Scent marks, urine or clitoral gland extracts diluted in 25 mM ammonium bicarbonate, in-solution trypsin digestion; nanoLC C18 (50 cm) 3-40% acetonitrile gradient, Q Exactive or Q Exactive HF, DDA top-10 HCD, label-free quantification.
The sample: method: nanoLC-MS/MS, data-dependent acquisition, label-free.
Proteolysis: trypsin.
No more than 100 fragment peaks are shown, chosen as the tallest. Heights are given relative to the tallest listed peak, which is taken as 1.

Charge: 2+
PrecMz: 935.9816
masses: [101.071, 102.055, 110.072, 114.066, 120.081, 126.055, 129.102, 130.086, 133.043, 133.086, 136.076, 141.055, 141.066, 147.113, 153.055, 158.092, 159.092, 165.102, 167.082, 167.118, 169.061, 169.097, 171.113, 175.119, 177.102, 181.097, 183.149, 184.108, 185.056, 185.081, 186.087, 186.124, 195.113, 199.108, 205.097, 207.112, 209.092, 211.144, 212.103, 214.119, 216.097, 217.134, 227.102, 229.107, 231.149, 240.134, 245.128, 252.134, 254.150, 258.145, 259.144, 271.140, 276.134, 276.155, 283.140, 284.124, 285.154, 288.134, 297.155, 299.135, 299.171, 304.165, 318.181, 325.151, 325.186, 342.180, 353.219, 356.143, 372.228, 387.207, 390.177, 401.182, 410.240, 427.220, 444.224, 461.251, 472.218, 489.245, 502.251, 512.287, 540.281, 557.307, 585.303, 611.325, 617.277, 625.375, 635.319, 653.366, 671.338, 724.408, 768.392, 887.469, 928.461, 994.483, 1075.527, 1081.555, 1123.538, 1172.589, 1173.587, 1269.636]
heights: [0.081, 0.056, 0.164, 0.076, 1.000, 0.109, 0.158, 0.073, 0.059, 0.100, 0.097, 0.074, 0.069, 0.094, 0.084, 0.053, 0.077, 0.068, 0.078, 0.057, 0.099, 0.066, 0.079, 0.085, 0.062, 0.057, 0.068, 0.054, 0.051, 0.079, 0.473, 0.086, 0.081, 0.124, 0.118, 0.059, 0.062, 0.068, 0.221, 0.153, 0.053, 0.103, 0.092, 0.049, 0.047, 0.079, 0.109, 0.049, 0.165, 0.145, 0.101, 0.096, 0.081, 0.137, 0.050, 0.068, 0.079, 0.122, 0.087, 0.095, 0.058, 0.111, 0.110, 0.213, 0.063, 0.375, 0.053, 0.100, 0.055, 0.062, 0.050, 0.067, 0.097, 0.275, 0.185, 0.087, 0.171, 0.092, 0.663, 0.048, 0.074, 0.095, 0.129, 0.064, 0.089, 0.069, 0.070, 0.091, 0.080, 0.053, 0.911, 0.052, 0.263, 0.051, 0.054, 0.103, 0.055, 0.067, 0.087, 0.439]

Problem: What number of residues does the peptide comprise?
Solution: 17 residues.

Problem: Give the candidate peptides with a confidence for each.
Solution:
* ANVGFLPPFPTLDPEEK (prob. 99%)

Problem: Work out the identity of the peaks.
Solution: 120.08 = immonium F, 502.25 = y4+, 186.09 = b2+, 1269.64 = y11+, 342.18 = b4+, 427.22 = PTLD internal, 928.46 = y8+, 325.15 = b4-NH3+, 472.22 = b5-NH3+, 129.10 = y1-H2O+, 258.15 = y2-H2O+, 276.16 = y2+, 585.30 = b6-NH3+, 304.17 = VGF internal, 318.18 = GFL internal, 356.14 = PEE internal, 169.06 = b2-NH3+, 271.14 = NVG internal, 147.11 = y1+, 489.25 = b5+, 653.37 = PPFPTL internal, 617.28 = y5+, 461.25 = a5+, 1173.59 = y10+ 13C, 671.34 = PFPTLD internal, 285.15 = b3+, 540.28 = PPFPT internal, 130.09 = y1-NH3+, 635.32 = y11++, 1172.59 = y10+, 102.06 = immonium E, 1075.53 = y9+, 158.09 = a2+

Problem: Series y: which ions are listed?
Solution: y1, y2, y4, y5, y8, y9, y10 and y11.